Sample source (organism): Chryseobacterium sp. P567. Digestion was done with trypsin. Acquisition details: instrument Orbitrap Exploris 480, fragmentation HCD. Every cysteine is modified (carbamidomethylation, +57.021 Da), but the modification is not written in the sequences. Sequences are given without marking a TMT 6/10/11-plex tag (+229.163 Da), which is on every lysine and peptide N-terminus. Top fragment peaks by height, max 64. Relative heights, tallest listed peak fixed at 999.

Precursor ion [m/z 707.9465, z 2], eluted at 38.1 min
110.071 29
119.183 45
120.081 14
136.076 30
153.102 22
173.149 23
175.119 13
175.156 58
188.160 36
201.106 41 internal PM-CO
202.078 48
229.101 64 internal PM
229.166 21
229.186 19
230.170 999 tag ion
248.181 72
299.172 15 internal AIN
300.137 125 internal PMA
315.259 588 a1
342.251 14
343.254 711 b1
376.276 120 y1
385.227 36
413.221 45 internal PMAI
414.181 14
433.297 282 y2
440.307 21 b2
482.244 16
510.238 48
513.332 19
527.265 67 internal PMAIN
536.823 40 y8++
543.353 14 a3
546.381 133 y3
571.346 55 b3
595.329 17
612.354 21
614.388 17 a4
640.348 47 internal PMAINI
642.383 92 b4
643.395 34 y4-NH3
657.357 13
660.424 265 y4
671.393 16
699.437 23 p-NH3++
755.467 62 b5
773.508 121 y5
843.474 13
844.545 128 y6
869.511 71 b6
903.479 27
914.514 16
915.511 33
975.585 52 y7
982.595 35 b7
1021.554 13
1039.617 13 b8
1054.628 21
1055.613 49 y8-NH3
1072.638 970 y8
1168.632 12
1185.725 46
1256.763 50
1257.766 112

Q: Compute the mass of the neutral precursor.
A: By the relation M = (m/z − 1.00728) × 2, M is 1413.878 Da.

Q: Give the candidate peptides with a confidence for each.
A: IPMAINIGK
Confidence: very strong, 99%

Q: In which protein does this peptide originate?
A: P-type Zn(2+) transporter (AOB46_14800, A0A0N0ZTF3, Chryseobacterium indologenes), residues 587 to 595; it is shared, with other genes numbering 7.

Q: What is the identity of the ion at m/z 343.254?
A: It is b1 at m/z 343.254: the first residue (I), charge 1+.

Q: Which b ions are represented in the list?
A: b1, b2, b3, b4, b5, b6, b7 and b8.

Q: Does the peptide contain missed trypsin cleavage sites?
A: No missed sites.